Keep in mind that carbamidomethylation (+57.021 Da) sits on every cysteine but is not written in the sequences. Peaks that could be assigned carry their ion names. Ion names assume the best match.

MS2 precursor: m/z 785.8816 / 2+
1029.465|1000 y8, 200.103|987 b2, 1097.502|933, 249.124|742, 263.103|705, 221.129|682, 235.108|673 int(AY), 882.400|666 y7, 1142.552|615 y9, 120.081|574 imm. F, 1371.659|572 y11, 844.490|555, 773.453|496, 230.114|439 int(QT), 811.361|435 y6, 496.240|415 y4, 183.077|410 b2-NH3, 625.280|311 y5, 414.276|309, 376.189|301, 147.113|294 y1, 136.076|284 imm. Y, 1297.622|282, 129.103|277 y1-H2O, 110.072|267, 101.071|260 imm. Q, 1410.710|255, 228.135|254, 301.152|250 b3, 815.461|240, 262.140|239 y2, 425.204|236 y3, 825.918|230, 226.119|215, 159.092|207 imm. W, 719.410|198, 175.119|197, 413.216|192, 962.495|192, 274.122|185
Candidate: AQTQLFAWEAYDK
Certainty: almost certain, 99%
Other candidates: -
Formula: C73H103N17O22 | Precursor mass error: +1.5 ppm | Matched intensity: 55% | Bond coverage: 11 of 12 | Precursor neutral mass: 1569.749 Da | Stretches of unproven order: A1-Q2

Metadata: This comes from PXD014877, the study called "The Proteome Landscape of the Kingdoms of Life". Sample details: organism: Gallus gallus; fraction: high-pH fraction 7. Peptides were produced with trypsin as the protease. Precursors were fragmented using HCD; instrument: Q Exactive.